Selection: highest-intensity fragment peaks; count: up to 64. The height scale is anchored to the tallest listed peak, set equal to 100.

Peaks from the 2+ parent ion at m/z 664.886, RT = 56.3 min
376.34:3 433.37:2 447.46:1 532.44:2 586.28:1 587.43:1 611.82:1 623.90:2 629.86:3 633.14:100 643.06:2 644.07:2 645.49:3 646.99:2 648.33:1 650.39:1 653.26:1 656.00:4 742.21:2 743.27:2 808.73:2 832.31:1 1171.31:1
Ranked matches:
#1 (tmt)-GM(ox)SYIVGK(tmt) - very likely
Formula: C54[13C]8H103N11[15N]2O16S
Calculated monoisotopic mass: 1327.7576 Da
Matched intensity: 10%
Backbone bonds with an ion: 4 of 7
Species: Homo sapiens
Order taken from the database: G1-Y4
Matched peaks: 376.34 (y1); 433.37 (y2); 532.44 (y3); 645.49 (y4); 656.00 (parent-H2O++)

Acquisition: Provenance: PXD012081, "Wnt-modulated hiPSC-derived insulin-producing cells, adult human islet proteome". The sample analysed here came from Homo sapiens. Experimental condition: run type: fraction series; material: hiPSC-derived pancreatic endocrine cells and adult pancreatic islets (mixed in TMT pool); extract: basic pH reversed-phase peptide fraction. Peptides were generated by digestion with trypsin. The instrument in this experiment was Orbitrap Fusion; ions were fragmented by CID. The fragment scans are low resolution (about ±0.5 m/z).